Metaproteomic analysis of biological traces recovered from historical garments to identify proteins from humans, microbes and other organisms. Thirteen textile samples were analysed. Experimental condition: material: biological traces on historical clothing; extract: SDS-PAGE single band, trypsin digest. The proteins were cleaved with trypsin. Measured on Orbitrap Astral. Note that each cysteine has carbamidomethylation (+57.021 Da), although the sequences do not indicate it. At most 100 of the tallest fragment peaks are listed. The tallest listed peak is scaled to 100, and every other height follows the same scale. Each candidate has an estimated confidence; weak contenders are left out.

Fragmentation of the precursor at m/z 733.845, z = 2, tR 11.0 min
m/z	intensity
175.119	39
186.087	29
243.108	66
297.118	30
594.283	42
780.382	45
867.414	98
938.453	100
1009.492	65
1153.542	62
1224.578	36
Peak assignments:
* 938.453 = y10
* 867.414 = y9
* 243.108 = b3
* 1009.492 = y11
* 1153.542 = y13
* 780.382 = y8
* 594.283 = y6
* 175.119 = y1
* 1224.578 = y14
* 297.118 = b4-NH3
* 186.087 = b2
Suggested sequence: GQGAGSAASSVSSASSR
Certainty: 99%
Mods: none
Elemental formula: C55H95N21O26
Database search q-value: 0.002
Precursor neutral mass: 1465.675 Da
Specificity: one end was not made by the enzyme
Stretches of unproven order: G1-Q2, G5-S6, S10-V11, S12-S16